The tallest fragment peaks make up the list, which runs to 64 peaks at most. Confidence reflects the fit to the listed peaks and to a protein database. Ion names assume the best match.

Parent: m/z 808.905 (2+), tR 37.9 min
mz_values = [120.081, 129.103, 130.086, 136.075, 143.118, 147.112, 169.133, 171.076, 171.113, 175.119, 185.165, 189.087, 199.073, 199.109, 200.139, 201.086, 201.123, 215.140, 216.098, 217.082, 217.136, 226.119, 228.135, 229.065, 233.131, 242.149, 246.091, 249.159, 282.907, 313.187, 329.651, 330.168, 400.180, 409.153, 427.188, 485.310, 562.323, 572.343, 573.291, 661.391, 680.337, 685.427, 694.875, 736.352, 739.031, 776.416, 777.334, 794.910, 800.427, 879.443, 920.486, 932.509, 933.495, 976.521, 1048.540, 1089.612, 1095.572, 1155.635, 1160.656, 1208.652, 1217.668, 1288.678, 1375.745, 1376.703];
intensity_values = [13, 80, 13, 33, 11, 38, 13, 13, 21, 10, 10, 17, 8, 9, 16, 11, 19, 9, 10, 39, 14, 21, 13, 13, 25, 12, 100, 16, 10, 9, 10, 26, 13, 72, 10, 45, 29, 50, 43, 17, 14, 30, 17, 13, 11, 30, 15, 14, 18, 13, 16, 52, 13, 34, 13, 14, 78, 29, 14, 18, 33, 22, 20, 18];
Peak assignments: 129.103 [y1-H2O], 130.086 [y1-NH3], 136.075 [imm Y], 147.112 [y1], 216.098 [GGT internal], 229.065 [b2-NH3], 246.091 [b2], 409.153 [b3], 562.323 [y6], 661.391 [y7], 776.416 [y8], 932.509 [y10], 1095.572 [y11], 1208.652 [y12]
Candidates, best first:
- MNYIYGVDVGGTTVK (99%)
Modified residues: none | Monoisotopic mass: 1615.7916 Da | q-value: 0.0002 | Protein's organism: Anaerostipes caccae | Residues the ladder does not order: M1-N2, G6-V7, G10-V14

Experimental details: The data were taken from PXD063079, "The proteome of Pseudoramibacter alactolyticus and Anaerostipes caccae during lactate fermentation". Species in the dataset: Anaerostipes caccae and Pseudoramibacter alactolyticus. Proteomics of the chain-elongating bacteria Pseudoramibacter alactolyticus and Anaerostipes caccae grown on lactate with added acetate. For P. alactolyticus, the effect of leaving out acetate on the soluble proteome was also tested by comparing cultures grown on lactate with and without acetate. Experimental condition: material: cells; time: mid-exponential phase. The enzyme used for digestion was trypsin. Instrument and fragmentation method: Q Exactive, HCD.